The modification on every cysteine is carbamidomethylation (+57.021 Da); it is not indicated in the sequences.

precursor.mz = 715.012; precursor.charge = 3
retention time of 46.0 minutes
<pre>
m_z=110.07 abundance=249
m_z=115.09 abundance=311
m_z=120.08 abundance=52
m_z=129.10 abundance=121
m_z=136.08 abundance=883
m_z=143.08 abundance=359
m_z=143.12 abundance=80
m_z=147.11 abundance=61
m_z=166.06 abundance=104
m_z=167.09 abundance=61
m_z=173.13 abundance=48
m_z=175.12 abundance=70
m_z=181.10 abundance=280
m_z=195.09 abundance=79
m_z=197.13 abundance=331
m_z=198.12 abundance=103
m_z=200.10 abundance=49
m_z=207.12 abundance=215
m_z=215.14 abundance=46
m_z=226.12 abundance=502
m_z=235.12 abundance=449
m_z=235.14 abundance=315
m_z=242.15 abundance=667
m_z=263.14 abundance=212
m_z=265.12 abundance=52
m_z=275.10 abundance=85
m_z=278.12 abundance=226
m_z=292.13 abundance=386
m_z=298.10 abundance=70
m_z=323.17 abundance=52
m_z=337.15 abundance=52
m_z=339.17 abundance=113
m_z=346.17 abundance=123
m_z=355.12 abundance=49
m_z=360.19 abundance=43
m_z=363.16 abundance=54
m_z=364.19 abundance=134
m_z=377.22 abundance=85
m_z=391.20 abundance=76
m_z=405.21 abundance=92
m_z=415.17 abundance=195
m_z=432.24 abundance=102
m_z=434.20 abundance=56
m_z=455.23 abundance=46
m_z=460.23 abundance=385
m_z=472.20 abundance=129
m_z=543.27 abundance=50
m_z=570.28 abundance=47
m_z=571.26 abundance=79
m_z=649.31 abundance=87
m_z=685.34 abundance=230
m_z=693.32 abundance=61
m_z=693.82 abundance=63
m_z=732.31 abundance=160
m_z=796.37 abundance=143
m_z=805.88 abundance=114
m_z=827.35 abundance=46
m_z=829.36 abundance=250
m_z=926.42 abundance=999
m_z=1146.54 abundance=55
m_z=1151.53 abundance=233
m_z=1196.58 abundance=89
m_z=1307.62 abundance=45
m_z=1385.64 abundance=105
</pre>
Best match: AAVYQPQPHPQPPPYGHCV
Match confidence: 99%
Modifications: only the fixed ones
Molecular formula: C98H139N27O26S
Calculated mass: 2142.0105 Da
Explained intensity: 76%
Source protein: Fibronectin (FN1, P02751)
Protein positions: 291-309
Organism: Homo sapiens
Fragment matches: 278.12 y2, 415.17 y3, 472.20 y4, 732.31 y6, 829.36 y7, 926.42 y8, 1151.53 y10, 1385.64 y12, 693.32 y12++, 805.88 y14++, 143.08 b2, 242.15 b3, 405.21 b4, 115.09 a2, 377.22 a4, 167.09 internal GH-CO, 195.09 internal GH, 198.12 internal QP-CO, 207.12 internal PH-CO, 226.12 internal QP, 235.12 internal PH, 235.14 internal VY-CO, 263.14 internal VY, 292.13 internal YQ, 298.10 internal HC, 323.17 internal PQP, 355.12 internal GHC, 391.20 internal VYQ, 455.23 internal PPPY, 460.23 internal PQPH, 649.31 internal PPPYGH, 685.34 internal PQPHPQ, 110.07 imm(H), 136.08 imm(Y), 693.82 y12++ iso1

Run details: The sample under study is from Homo sapiens. Recorded for this sample: clinical group: histologically normal; time: adult; material: rectum; extract: basic reversed-phase peptide fractionation; method: basic reversed-phase fractionation, LTQ Orbitrap Elite; fraction: 03. Spectra were acquired by HCD fragmentation.